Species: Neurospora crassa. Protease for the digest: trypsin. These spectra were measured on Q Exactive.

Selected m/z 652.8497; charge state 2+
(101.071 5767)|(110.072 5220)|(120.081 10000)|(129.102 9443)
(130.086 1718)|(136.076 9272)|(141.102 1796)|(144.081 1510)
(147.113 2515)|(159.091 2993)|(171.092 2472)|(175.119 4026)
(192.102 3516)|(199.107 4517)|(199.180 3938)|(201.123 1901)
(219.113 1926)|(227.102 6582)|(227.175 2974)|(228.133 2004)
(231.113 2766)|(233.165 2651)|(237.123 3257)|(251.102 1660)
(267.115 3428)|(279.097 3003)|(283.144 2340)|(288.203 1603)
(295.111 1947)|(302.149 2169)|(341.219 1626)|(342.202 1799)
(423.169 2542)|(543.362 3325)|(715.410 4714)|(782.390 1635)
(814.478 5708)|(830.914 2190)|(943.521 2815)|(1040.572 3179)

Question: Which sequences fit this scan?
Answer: YTPEVGDLVVGR
Conf.: secure, 99%

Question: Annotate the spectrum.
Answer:
ion	m/z
immonium Y	136.076
y1	175.119
a2	237.123
y5	543.362
y7	715.410
y8	814.478
y9	943.521
y10	1040.572

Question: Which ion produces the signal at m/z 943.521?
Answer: m/z 943.521 = y9; the last 9 residues (EVGDLVVGR), charge 1+.

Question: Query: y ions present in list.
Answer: y1, y5, y7, y8, y9 and y10.